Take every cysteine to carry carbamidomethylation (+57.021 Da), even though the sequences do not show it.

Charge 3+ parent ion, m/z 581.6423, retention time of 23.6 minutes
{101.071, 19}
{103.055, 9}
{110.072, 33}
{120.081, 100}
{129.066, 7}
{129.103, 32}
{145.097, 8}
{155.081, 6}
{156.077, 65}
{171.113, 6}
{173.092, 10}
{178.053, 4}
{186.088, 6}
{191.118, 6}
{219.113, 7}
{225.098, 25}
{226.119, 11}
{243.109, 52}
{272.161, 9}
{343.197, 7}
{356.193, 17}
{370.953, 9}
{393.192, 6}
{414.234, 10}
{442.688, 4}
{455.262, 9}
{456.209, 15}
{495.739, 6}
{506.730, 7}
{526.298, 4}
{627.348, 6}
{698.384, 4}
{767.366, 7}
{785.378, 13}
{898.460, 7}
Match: NSKPTEQLFATAVISH [confident, 99%]
PTMs: none | Monoisotopic mass: 1741.8999 Da | Matched intensity: 83% | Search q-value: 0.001 | Order not shown by the fragments: N1-Q7
Ions assigned:
{101.071, 19} immonium Q
{103.055, 9} ?
{110.072, 33} immonium H
{120.081, 100} immonium F
{129.066, 7} ?
{129.103, 32} ?
{145.097, 8} int(AT-CO)
{155.081, 6} int(AT-H2O)
{156.077, 65} y1
{171.113, 6} int(AV)
{173.092, 10} int(AT)
{178.053, 4} ?
{186.088, 6} ?
{191.118, 6} int(FA-CO)
{219.113, 7} int(FA)
{225.098, 25} y2-H2O
{226.119, 11} ?
{243.109, 52} y2
{272.161, 9} int(TAV)
{343.197, 7} int(ATAV)
{356.193, 17} y3
{370.953, 9} ?
{393.192, 6} b7^2
{414.234, 10} int(SKPT)
{442.688, 4} ?
{455.262, 9} y4
{456.209, 15} int(PTEQ)
{495.739, 6} ?
{506.730, 7} ?
{526.298, 4} y5
{627.348, 6} y6
{698.384, 4} y7
{767.366, 7} b7-H2O
{785.378, 13} b7
{898.460, 7} b8

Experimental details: The proteins had been digested by trypsin. Mass spectrometer: Q Exactive.